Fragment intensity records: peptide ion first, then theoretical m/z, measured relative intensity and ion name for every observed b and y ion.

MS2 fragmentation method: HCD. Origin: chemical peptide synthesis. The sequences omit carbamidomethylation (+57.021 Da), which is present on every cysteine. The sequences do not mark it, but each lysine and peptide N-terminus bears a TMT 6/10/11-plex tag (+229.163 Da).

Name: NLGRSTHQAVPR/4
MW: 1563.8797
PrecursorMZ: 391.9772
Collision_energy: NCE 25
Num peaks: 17
136.5895 4 y2^2
175.1190 17 y1
186.1237 2 y3^2
272.1717 75 y2
285.6715 9 y5^2
332.5243 9 b7^3
371.2401 29 y3
375.2105 49 b8^3
398.8896 28 b9^3
429.7534 6 b6^2
431.9124 5 b10^3
442.2773 59 y4
498.2828 100 b7^2
562.3121 15 b8^2
570.3358 14 y5
597.8307 19 b9^2
647.3649 2 b10^2

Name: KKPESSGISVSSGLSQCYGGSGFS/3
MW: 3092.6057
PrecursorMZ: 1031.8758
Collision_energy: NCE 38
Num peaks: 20
253.1183 15 y2
397.1718 3 y4
472.8466 12 b2^2
585.8943 27 b4^2
587.4281 15 b1
629.4103 10 b5^2
672.9263 11 b6^2
674.2780 7 y7
701.4371 45 b7^2
757.9791 61 b8^2
801.4951 99 b9^2
851.0294 64 b10^2
894.5453 49 b11^2
938.0613 26 b12^2
944.6860 14 b2
966.5721 100 b13^2
1023.1141 43 b14^2
1066.6301 29 b15^2
1130.6594 15 b16^2
1210.6748 6 b17^2

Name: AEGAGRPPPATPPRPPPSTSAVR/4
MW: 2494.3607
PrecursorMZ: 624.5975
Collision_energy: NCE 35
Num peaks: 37
175.1190 32 y1
301.2073 5 b1
359.1981 4 y7^2
386.2192 95 b6^2
407.7245 12 y8^2
430.2499 10 b2
434.7455 3 b7^2
456.2509 12 y9^2
487.2714 7 b3
510.9511 3 y15^3
528.9651 41 b14^3
543.3020 12 y16^3
558.3085 12 b4
561.3160 3 b15^3
567.3169 10 b10^2
575.6530 8 y17^3
615.3300 14 b5
617.8407 34 b11^2
620.3362 15 y6
631.3542 12 y12^2
655.0286 3 b18^3
681.8781 5 y13^2
688.7111 4 b19^3
689.3800 12 y21^3
714.8935 3 b13^2
717.3890 25 y7
717.7218 5 b20^3
732.3942 18 y22^3
741.4008 19 b21^3
765.9230 29 y15^2
771.4311 12 b6
774.4236 18 b22^3
792.9440 5 b14^2
814.4418 34 y8
841.4704 4 b15^2
862.9758 100 y17^2
911.4945 62 y9

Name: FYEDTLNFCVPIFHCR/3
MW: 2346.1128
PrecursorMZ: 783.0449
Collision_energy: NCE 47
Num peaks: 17
175.1190 17 y1
236.6079 2 y3^2
310.1421 1 y4^2
335.1496 14 y2
377.2386 42 b1
472.2085 11 y3
540.3019 29 b2
619.2769 20 y4
669.3445 29 b3
732.3610 7 y5
784.3715 100 b4
829.4138 35 y6
885.4192 36 b5
928.4822 3 y7
998.5032 7 b6
1088.5128 2 y8
1112.5461 7 b7

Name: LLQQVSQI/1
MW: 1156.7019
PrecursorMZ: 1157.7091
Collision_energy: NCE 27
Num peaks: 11
343.2543 16 b1
347.1925 2 y3
456.3383 26 b2
574.3195 2 y5
584.3969 37 b3
702.3781 3 y6
712.4555 66 b4
811.5239 100 b5
815.4622 4 y7
898.5559 36 b6
1026.6145 46 b7

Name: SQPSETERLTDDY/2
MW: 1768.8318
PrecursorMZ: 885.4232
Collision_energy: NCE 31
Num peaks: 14
317.2022 7 b1
445.2608 17 b2
572.7935 8 b8^2
629.3456 5 b4
679.8593 4 b10^2
737.3727 73 b11^2
758.3882 7 b5
782.3679 5 y6
794.8862 100 b12^2
859.4359 2 b6
988.4785 6 b7
1012.4582 4 y8
1325.5856 18 y11
1453.6442 2 y12

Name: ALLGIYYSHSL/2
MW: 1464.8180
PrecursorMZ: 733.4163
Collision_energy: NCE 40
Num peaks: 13
110.0706 100 immonium H
219.1339 2 y2
301.2073 24 b1
356.1928 11 y3
414.2914 33 b2
443.2249 3 y4
527.3754 25 b3
584.3969 80 b4
667.8690 1 b10^2
697.4810 70 b5
860.5443 40 b6
1023.6076 9 b7
1110.6396 6 b8

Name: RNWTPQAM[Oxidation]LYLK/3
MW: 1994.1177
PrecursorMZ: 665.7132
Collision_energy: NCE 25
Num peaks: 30
250.6608 7 b2^2
326.7152 4 y3^2
343.7004 6 b3^2
376.2757 65 y1
386.2713 3 b1
394.2242 23 b4^2
442.7506 4 b5^2
456.7749 5 y5^2
489.3598 88 y2
492.2935 4 y6^2
506.7799 50 b6^2
542.2985 44 b7^2
604.8492 46 y8^2
615.8162 80 b8^2
652.4232 100 y3
655.3730 3 y9^2
672.3582 73 b9^2
686.3936 4 b3
753.8899 60 b10^2
765.5072 54 y4
787.4412 30 b4
810.4319 25 b11^2
884.4940 4 b5
912.5426 17 y5
983.5797 16 y6
1012.5526 16 b6
1083.5897 7 b7
1208.6910 8 y8
1230.6251 5 b8
1343.7091 3 b9